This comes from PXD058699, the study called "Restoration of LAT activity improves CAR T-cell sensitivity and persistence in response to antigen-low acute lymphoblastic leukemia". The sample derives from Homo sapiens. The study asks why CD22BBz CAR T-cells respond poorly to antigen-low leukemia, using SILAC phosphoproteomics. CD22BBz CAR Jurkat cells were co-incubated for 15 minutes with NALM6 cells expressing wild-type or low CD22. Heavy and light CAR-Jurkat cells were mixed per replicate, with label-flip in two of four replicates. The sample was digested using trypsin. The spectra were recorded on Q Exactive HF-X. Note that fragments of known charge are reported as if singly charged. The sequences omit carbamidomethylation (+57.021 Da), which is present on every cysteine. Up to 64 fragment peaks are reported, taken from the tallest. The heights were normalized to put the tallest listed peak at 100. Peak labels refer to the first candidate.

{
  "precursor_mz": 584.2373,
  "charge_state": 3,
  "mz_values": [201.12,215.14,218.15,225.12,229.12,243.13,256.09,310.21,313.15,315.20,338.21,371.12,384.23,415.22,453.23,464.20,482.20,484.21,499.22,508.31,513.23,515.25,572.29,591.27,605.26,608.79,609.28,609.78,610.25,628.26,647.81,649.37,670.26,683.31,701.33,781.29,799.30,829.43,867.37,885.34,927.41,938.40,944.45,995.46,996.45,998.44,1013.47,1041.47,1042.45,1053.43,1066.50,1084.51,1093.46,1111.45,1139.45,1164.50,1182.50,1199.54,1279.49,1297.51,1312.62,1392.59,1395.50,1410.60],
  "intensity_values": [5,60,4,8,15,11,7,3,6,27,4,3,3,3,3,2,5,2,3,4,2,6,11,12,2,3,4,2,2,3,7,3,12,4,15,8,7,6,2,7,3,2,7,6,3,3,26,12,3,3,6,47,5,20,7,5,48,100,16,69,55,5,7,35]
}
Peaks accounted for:
mz,ion
218.15,y2
315.20,y3
482.20,y4
670.26,y6
799.30,y7
927.41,y8
464.20,y8^2+
1395.50,y12
243.13,b2
201.12,y2-17
384.23,y4-98
572.29,y6-98
701.33,y7-98
781.29,y7-18
829.43,y8-98
415.22,y8-98^2+
944.45,y9-98
1111.45,y10-98
1182.50,y11-98
1297.51,y12-98
1410.60,y13-98
225.12,b2-18
338.21,b3-18
453.23,b4-18
215.14,a2
229.12,int ID
Interpretation: EIIDAS[+79.9663]DKEGMS[+79.9663]PAK (confidence 0.99)
Modified residues: phosphorylation on S6 and phosphorylation on S12; Elemental formula: C66H113N17O32P2S; Theoretical neutral mass: 1749.6933 Da; Matched intensity: 50%; Cleavages seen: 8 of 14; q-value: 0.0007; Protein: Serine/threonine-protein kinase PRP4 homolog (PRP4K, Q13523); Position in protein: 82-96